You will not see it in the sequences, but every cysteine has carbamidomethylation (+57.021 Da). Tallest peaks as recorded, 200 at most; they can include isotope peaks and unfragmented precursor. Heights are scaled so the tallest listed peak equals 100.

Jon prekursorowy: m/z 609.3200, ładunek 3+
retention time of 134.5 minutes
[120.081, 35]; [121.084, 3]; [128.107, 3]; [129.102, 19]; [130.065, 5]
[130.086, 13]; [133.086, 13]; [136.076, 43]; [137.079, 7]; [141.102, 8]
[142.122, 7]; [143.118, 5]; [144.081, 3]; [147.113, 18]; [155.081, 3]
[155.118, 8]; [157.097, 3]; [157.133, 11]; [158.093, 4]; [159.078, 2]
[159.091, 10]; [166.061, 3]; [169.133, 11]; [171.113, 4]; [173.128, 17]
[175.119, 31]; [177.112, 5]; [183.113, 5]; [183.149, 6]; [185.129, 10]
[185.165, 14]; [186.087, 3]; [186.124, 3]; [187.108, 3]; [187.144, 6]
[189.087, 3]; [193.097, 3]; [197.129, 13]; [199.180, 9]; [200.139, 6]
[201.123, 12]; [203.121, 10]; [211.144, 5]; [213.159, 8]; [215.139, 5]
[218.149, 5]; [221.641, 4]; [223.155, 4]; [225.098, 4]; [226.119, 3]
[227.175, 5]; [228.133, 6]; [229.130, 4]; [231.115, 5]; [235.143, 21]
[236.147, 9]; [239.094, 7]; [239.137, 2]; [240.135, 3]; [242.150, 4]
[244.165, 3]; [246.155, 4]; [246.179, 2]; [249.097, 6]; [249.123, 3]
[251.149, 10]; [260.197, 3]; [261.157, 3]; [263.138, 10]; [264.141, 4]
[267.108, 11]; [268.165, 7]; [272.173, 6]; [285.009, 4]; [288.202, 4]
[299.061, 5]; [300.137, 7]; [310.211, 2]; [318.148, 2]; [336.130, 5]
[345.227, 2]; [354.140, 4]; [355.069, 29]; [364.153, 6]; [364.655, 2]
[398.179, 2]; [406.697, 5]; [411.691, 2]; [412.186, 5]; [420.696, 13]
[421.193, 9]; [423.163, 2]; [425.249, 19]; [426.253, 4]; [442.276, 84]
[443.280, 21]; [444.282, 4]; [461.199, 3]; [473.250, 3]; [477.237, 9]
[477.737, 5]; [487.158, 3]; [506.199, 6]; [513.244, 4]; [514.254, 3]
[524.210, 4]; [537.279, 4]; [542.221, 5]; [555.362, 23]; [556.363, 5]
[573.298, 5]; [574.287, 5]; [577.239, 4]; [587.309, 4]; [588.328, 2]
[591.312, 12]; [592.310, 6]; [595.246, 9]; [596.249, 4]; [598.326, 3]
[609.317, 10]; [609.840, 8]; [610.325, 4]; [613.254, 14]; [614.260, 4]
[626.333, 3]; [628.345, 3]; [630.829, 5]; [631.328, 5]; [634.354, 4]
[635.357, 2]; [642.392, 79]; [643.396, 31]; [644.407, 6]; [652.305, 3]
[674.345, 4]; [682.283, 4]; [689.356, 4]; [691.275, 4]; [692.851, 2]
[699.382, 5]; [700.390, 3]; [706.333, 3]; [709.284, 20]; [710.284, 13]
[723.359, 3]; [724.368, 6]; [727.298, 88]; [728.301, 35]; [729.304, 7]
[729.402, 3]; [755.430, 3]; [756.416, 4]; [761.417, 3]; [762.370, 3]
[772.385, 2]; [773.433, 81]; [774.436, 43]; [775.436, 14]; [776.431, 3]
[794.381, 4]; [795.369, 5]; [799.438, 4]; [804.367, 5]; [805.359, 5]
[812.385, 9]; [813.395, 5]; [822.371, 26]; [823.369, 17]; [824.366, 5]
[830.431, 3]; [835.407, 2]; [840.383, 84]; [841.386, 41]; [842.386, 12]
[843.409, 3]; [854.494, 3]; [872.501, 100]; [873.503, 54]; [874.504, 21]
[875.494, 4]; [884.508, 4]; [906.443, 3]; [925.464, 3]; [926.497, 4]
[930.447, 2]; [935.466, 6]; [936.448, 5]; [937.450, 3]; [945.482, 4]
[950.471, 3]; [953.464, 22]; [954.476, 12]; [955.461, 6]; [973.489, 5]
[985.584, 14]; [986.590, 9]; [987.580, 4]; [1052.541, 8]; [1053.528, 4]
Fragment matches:
| m/z | ion |
|---|---|
| 175.119 | y1 +R |
| 246.155 | y2 +A |
| 345.227 | y3 +V |
| 442.276 | y4 +P |
| 221.641 | y4 2+ |
| 555.362 | y5 +L |
| 642.392 | y6 +S |
| 773.433 | y7 +M |
| 872.501 | y8 +V |
| 985.584 | y9 +I |
| 267.108 | b2 +EH |
| 354.140 | b3 +S |
| 542.221 | b5 +ST |
| 613.254 | b6 +A |
| 727.298 | b7 +N |
| 364.153 | b7 2+ |
| 840.383 | b8 +I |
| 420.696 | b8 2+ |
| 953.464 | b9 +I |
| 477.237 | b9 2+ |
| 1052.541 | b10 +V |
| 158.093 | y1-NH3 |
| 229.130 | y2-NH3 |
| 425.249 | y4-NH3 |
| 854.494 | y8-H2O |
| 249.097 | b2-H2O |
| 336.130 | b3-H2O |
| 423.163 | b4-H2O |
| 524.210 | b5-H2O |
| 595.246 | b6-H2O |
| 709.284 | b7-H2O |
| 822.371 | b8-H2O |
| 411.691 | b8-H2O 2+ |
| 412.186 | b8-NH3 2+ |
| 936.448 | b9-NH3 |
| 812.385 | a8 |
| 143.118 | int VA-CO |
| 169.133 | int PV-CO |
| 171.113 | int VA |
| 173.128 | int SL-CO |
| 183.113 | int SL-H2O |
| 183.149 | int LP-CO |
| 185.165 | int IV-CO |
| 186.087 | int AN |
| 189.087 | int ST |
| 197.129 | int PV |
| 199.180 | int II-CO |
| 200.139 | int NI-CO |
| 201.123 | int SL |
| 203.121 | int VM-CO |
| 211.144 | int LP |
| 213.159 | int IV |
| 225.098 | int HS |
| 227.175 | int II |
| 228.133 | int NI |
| 231.115 | int VM |
| 268.165 | int PVA |
| 300.137 | int VMS-H2O |
| 310.211 | int LPV |
| 318.148 | int VMS |
| 364.655 | b7 2+ 13C |
| 421.193 | b8 2+ 13C |
| 426.253 | y4-NH3 13C |
| 443.280 | y4 13C |
| 444.282 | y4 13C2 |
| 477.737 | b9 2+ 13C |
| 556.363 | y5 13C |
| 596.249 | b6-H2O 13C |
| 614.260 | b6 13C |
| 643.396 | y6 13C |
| 710.284 | b7-H2O 13C |
| 728.301 | b7 13C |
| 729.304 | b7 13C2 |
| 774.436 | y7 13C |
| 775.436 | y7 13C2 |
| 813.395 | a8 13C |
| 823.369 | b8-H2O 13C |
| 824.366 | b8-H2O 13C2 |
| 841.386 | b8 13C |
| 842.386 | b8 13C2 |
| 873.503 | y8 13C |
| 874.504 | y8 13C2 |
| 937.450 | b9-NH3 13C |
| 986.590 | y9 13C |
Matches:
1) EHSSTANIIVMSLPVAR as its M+1 isotope, probable, 90%
Mods: none | Calculated mass: 1823.9564 Da | Intensity explained: 67% | Cleavages seen: 14 of 16 | Protein: Solute carrier family 12 member 2 (SLC12A2, P55011) | Neutral mass: 1824.938 Da (M+1 peak)

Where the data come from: Source species: Homo sapiens. The digest was prepared with trypsin. The spectra were recorded with HCD fragmentation.